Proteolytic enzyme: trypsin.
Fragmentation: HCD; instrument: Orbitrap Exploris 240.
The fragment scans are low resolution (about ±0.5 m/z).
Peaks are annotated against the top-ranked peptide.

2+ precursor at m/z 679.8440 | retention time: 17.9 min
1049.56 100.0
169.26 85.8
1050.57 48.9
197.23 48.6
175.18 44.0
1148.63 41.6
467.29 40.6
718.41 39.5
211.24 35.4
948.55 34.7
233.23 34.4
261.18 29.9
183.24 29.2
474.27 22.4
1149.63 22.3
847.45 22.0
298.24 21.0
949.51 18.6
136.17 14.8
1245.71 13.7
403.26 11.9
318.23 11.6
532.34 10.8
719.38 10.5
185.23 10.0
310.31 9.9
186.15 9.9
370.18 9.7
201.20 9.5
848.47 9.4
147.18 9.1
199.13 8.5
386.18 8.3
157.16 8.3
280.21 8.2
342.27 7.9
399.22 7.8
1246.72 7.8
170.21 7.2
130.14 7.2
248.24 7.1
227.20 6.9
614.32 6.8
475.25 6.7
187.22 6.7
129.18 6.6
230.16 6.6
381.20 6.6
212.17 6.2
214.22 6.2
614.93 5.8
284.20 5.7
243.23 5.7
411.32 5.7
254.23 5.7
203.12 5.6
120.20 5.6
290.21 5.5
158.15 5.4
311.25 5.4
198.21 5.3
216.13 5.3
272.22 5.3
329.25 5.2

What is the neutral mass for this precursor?
1357.673 Da, found by subtracting 1.00728 from the m/z and multiplying the difference by 2.

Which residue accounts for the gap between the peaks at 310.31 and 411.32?
The peaks are 101.01 apart, matching threonine (T) with residue mass 101.05.

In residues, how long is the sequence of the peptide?
A total of 12 residues.

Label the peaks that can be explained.
y1 175.18 | y2 290.21 | y3 403.26 | y4 532.34 | y6 718.41 | y7 847.45 | y8 948.55 | y9 1049.56 | y10 1148.63 | y11 1245.71 | b2 211.24 | b3 310.31 | b4 411.32 | y1-H2O 157.16 | y2-H2O 272.22 | y3-NH3 386.18 | y11-H2O(2+) 614.32 | a2 183.24 | y6+i 719.38 | y7+i 848.47 | y8+i 949.51 | y9+i 1050.57 | y10+i 1149.63 | y11+i 1246.72

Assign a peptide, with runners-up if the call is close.
1. IPVTTEGEELDR | 0.99

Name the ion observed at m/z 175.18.
m/z 175.18 = y1; the last residue (R), charge 1+.

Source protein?
Synapse-associated protein 1 isoform X1 (726924, A0A7M7GTR1), residues 30 to 41; it is shared, with other genes numbering 1.

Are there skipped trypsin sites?
No.

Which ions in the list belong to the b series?
b2, b3 and b4.